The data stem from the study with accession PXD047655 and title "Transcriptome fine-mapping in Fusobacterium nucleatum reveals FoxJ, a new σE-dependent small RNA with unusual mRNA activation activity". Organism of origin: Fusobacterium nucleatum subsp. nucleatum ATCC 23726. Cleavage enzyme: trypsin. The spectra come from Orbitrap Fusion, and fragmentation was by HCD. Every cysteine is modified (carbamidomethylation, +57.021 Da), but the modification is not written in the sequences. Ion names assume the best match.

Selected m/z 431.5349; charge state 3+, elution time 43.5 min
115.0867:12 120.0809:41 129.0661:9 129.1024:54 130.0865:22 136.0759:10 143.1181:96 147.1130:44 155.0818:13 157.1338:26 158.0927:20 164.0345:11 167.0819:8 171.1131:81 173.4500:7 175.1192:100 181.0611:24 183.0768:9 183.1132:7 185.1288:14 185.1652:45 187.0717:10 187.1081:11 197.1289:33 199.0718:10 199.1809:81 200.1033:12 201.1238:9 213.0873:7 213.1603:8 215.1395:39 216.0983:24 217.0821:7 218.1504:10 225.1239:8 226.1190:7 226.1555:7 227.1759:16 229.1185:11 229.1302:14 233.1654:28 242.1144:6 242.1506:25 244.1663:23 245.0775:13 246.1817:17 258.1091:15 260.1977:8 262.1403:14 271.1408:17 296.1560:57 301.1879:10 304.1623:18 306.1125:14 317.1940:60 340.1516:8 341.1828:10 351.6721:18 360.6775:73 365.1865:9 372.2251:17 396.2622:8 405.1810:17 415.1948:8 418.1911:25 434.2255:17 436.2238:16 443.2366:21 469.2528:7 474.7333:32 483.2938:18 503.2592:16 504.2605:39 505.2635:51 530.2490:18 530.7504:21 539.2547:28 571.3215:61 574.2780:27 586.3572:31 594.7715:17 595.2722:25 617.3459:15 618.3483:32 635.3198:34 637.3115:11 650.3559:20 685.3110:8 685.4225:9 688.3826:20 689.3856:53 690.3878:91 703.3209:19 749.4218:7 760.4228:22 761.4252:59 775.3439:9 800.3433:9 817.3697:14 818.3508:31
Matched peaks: 175.1192 is y1, 304.1623 is y2, 296.1560 is y4 2+, 360.6775 is y5 2+, 418.1911 is y6 2+, 474.7333 is y7 2+, 539.2547 is y8 2+, 216.0983 is b2, 158.0927 is y1-NH3, 443.2366 is y3-NH3, 574.2780 is y4-NH3, 703.3209 is y5-NH3, 351.6721 is y5-H2O 2+, 817.3697 is y6-H2O, 818.3508 is y6-NH3, 530.2490 is y8-H2O 2+, 594.7715 is y9-NH3 2+, 199.0718 is b2-NH3, 530.7504 is y8-H2O 2+ isotope
Best hit: SQELDEMRER (confidence 99%)
Modifications: none | Error: +0.2 ppm | Backbone bonds with an ion: 7 of 9 | Taxon: Fusobacterium nucleatum | Observed mass: 1291.583 Da | Order taken from the database: S1-Q2, M7-R8